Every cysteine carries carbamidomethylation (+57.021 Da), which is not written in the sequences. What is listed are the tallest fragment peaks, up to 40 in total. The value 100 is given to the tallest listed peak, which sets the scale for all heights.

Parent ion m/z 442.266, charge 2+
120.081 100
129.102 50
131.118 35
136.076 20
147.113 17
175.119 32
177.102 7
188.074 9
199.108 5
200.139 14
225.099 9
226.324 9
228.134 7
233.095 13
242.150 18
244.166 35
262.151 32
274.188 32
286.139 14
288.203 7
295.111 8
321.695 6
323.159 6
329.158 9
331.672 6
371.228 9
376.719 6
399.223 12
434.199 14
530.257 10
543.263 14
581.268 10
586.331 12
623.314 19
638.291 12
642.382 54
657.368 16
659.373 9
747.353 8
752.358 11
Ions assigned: 642.382: y6, 129.102: y1-H2O, 244.166: y2, 242.150: b2, 147.113: y1, 321.695: y6(2+), 376.719: y7-H2O(2+)
Peptide candidates: {"IQPTSLPK": 0.90}
Modifications: none | Theoretical neutral mass: 882.5175 Da | Explained intensity: 26% | Backbone bonds with an ion: 3 of 7 | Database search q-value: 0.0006 | Protein: Microtubule-associated protein 4 (Map4, Q5M7W5) | Position in protein: 691-698

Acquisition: Sampled organism(s): Rattus norvegicus. Proteins were subjected to digestion with trypsin. Note that the instrument was Orbitrap Exploris 480.